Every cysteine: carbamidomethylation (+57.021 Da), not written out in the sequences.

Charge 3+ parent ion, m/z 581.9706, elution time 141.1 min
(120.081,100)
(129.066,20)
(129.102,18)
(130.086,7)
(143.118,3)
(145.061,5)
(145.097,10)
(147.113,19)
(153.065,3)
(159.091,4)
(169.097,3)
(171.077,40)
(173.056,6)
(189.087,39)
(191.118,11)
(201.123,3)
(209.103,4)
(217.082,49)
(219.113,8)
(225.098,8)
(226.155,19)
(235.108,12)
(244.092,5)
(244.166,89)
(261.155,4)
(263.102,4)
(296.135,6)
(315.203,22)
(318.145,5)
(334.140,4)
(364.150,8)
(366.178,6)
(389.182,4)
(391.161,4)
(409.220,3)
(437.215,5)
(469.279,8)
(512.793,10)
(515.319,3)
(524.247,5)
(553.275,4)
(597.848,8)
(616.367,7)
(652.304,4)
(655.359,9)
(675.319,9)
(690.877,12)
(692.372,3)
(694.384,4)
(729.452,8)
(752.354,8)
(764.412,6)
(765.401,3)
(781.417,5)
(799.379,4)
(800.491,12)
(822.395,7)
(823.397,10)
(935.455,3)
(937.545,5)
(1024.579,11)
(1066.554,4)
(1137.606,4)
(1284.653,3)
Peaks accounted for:
  147.113 y1 +K
  244.166 y2 +P
  315.203 y3 +A
  515.319 y5 +SI
  616.367 y6 +T
  729.452 y7 +L
  800.491 y8 +A
  937.545 y9 +H
  469.279 y9 2+
  1024.579 y10 +S
  512.793 y10 2+
  597.848 y12 2+ +GI
  655.359 y13 2+ +D
  690.877 y14 2+ +A
  764.412 y15 2+ +F
  217.082 b2 +TD
  364.150 b3 +F
  129.102 y1-H2O
  130.086 y1-NH3
  226.155 y2-H2O
  189.087 a2
  145.061 int(DG-CO)
  169.097 int(AP)
  173.056 int(DG)
  191.118 int(FA-CO)
  201.123 int(IS)
  209.103 int(HA)
  219.113 int(FA)
  225.098 int(SH)
  235.108 int(DF-CO)
  244.092 int(ADG)
  263.102 int(DF)
  296.135 int(SHA)
  334.140 int(DFA)
  391.161 int(FADG)
  409.220 int(ISHA)
  120.081 Imm-F
Likeliest peptide: TDFADGISHALTSIAPK 99%
PTMs: none | Elemental formula: C77H122N20O26 | Theoretical neutral mass: 1742.8839 Da | Bond coverage: 13 of 16 | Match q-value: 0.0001 | Protein match: Probable 4-aminobutyrate aminotransferase, mitochondrial (gta-1, Q21217) | Residues: 121-137 | Taxon: Caenorhabditis elegans

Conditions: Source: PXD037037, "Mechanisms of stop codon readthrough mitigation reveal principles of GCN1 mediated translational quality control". The study covers Caenorhabditis elegans and Homo sapiens. The proteins were cleaved with trypsin. Instrument: Q Exactive HF; fragmentation: HCD.